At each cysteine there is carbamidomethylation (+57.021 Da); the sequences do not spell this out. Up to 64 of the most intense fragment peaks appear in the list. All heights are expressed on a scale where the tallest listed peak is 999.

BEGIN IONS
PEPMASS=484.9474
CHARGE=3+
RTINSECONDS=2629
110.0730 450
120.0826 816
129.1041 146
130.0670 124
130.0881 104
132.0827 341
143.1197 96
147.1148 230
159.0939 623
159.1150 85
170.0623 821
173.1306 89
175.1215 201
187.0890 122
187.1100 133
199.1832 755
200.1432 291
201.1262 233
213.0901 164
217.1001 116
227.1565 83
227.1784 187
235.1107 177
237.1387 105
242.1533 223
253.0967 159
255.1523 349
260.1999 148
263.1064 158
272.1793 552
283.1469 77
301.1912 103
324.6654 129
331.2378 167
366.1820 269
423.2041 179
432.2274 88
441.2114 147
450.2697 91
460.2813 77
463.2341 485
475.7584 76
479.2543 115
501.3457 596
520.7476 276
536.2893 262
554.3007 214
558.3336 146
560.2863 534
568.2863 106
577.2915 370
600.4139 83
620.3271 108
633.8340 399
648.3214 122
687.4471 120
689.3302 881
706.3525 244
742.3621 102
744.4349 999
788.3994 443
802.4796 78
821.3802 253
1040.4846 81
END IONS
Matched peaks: 147.1148: y1 +K, 260.1999: y2 +L, 331.2378: y3 +A, 501.3457: y5 +GI, 600.4139: y6 +V, 687.4471: y7 +S, 802.4796: y8 +D, 450.2697: y9 2+ +P, 441.2114: b4, 554.3007: b5 +I, 129.1041: y1-H2O, 130.0881: y1-NH3, 423.2041: b4-H2O, 536.2893: b5-H2O, 110.0730: immonium H
Sequence: TTHTIPDSVGIALK (99%)
Molecular formula: C64H109N17O21; Calculated monoisotopic mass: 1451.7984 Da; Precursor error: +15.1 ppm; Intensity explained: 18%; Backbone bonds with an ion: 9 of 13; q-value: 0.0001; Protein: Ribonuclease J (rnj, A0AAW9K6W0); Protein's organism: Carnobacterium maltaromaticum; Neutral mass: 1451.820 Da; Order not fixed by the main ion series: T1-T4, G10-I11
Probably co-isolated: WILDHVEGAQER/3 at m/z 484.92, with 175.1215: y1, 432.2274: y3, 560.2863: y5, 689.3302: y6, 788.3994: y7, 1040.4846: y9

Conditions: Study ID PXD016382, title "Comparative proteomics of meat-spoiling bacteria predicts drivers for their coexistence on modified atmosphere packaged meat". The sample: material: bacterial cells; medium: meat simulation medium; time: exponential growth phase. Peptides were produced with trypsin as the protease. These are HCD spectra acquired on Q Exactive HF-X.